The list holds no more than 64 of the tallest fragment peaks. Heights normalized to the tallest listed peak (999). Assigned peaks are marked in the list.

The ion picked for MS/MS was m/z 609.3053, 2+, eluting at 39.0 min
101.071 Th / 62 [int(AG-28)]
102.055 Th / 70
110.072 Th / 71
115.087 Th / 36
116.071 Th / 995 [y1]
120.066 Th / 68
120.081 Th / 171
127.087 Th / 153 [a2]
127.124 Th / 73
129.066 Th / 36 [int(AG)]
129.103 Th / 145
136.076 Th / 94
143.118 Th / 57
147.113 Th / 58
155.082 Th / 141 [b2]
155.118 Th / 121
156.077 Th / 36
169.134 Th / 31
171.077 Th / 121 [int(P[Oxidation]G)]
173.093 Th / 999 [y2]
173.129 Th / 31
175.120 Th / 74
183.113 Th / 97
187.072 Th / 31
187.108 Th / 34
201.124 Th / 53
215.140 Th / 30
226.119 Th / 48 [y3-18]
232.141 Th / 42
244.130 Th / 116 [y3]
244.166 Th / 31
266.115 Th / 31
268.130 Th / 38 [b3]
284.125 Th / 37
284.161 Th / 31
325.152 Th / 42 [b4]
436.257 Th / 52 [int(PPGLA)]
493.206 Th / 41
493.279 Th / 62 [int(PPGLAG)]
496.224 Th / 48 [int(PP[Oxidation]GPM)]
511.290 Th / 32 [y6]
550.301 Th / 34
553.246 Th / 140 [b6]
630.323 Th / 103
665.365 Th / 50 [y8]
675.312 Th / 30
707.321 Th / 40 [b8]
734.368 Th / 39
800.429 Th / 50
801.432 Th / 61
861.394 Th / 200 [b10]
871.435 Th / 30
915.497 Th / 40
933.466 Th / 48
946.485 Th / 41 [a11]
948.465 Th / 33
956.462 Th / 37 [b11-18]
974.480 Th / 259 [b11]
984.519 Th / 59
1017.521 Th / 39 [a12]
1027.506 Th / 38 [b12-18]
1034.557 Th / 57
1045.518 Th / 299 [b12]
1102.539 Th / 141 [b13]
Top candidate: GPP[Oxidation]GPMGPPGLAGP
Estimated probability: 0.55
Close rivals: GP[Oxidation]PGPMGPPGLAGP (0.45)
Localization is not certain.
Neutral mass: 1216.596 Da

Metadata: Conditions of this sample: organism: Panthera tigris; material: bone; setting: modern museum specimen; extract: ammonium bicarbonate extraction, trypsin digestion. Proteolysis: trypsin. Peptides were fragmented with HCD and the spectra were recorded on Orbitrap Exploris 480.